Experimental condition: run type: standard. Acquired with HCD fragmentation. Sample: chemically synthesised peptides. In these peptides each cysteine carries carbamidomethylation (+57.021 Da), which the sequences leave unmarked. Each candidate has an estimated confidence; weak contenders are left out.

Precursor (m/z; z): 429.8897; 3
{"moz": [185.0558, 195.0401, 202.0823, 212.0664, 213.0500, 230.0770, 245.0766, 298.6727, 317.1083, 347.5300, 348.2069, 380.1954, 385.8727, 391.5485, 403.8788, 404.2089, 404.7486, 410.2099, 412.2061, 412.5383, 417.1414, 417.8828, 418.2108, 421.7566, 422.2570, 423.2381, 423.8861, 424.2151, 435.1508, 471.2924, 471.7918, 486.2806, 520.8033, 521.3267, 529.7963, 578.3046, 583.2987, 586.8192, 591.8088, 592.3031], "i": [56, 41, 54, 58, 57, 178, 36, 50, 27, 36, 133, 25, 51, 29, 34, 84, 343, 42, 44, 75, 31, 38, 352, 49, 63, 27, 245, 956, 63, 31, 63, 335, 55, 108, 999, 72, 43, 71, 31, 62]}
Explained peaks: 298.6727 y4^2, 348.2069 y5^2, 404.7486 y6^2, 486.2806 y7^2, 529.7963 y8^2, 586.8192 y9^2, 391.5485 y9^3, 230.0770 b2, 317.1083 b3, 578.3046 y9-NH3^2, 212.0664 b2-H2O, 213.0500 b2-NH3, 202.0823 a2, 423.8861 prec-H2O^3, 424.2151 prec-NH3^3
Sequence: DNSYLVRHQR (very strong)
Modified residues: none; Elemental formula: C54H86N20O17; Theoretical neutral mass: 1286.6480 Da; Matched intensity: 70%; Neutral mass: 1286.647 Da; Order not shown by the fragments: R7-R10